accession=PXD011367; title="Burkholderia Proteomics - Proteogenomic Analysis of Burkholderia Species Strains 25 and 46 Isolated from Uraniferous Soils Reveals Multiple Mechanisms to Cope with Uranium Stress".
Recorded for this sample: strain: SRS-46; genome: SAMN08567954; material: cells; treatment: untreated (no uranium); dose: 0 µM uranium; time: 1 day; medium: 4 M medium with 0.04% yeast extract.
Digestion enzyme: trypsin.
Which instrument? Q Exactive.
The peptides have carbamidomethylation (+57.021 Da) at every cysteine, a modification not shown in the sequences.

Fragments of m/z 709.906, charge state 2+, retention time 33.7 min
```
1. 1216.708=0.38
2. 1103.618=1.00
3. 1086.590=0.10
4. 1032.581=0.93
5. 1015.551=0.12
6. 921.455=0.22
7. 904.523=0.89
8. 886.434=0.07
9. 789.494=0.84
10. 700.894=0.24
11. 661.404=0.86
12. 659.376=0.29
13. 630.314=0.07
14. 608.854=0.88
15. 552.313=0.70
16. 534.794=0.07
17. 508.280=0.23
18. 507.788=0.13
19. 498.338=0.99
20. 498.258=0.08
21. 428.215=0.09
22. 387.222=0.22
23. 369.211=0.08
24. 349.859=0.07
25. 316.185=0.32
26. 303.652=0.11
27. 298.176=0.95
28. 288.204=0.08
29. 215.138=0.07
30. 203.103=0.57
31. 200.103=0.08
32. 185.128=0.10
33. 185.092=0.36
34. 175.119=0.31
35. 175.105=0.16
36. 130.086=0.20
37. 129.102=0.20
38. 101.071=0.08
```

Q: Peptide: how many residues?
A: The peptide has 12 residues.

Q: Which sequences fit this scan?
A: TTLAQDKYPIIR (99%)

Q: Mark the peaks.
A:
- y1, 175.12
- y2, 288.20
- y4, 498.34
- y5, 661.40
- y6, 789.49
- y7, 904.52
- y8, 1032.58
- y9, 1103.62
- y9²⁺, 552.31
- y10, 1216.71
- y10²⁺, 608.85
- y11²⁺, 659.38
- b2, 203.10
- b3, 316.19
- b4, 387.22
- b6, 630.31
- b8, 921.46
- y8-NH3, 1015.55
- y8-H2O²⁺, 507.79
- y8-NH3²⁺, 508.28
- y9-NH3, 1086.59
- b2-H2O, 185.09
- b3-H2O, 298.18
- b4-H2O, 369.21
- b5-NH3, 498.26
- a2, 175.11
- prec-H2O²⁺, 700.89
- internal-LA, 185.13
- internal-AQ, 200.10
- internal-TL, 215.14
- internal-LAQD, 428.22
- imm(Q), 101.07